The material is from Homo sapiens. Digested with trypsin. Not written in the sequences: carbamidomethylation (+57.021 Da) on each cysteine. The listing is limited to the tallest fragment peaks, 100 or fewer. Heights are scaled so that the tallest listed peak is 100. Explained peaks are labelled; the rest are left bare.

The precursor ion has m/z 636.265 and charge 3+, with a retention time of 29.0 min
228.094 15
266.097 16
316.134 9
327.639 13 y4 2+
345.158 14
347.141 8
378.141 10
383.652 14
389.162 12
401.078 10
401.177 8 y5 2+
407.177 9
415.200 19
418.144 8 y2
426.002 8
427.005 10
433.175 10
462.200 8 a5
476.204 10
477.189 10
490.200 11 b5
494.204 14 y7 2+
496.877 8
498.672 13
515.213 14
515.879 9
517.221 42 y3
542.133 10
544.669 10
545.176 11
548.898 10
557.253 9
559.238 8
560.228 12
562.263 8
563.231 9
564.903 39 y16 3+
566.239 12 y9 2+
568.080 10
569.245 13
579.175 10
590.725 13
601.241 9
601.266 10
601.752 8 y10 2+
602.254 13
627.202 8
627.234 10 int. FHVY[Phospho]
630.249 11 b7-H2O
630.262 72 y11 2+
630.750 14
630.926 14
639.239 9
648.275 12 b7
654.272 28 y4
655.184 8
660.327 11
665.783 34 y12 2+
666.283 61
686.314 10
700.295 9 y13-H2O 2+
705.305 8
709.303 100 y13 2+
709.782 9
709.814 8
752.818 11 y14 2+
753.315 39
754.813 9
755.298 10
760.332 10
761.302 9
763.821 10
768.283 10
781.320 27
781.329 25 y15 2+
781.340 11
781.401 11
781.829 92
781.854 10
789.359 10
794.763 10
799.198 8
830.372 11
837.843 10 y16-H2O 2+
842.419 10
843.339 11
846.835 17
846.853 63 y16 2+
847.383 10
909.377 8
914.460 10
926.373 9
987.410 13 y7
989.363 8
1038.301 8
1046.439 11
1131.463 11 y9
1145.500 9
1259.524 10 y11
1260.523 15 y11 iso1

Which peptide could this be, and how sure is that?
DVMGSSAGAGSGEFHVY[Phospho]R (confidence 99%)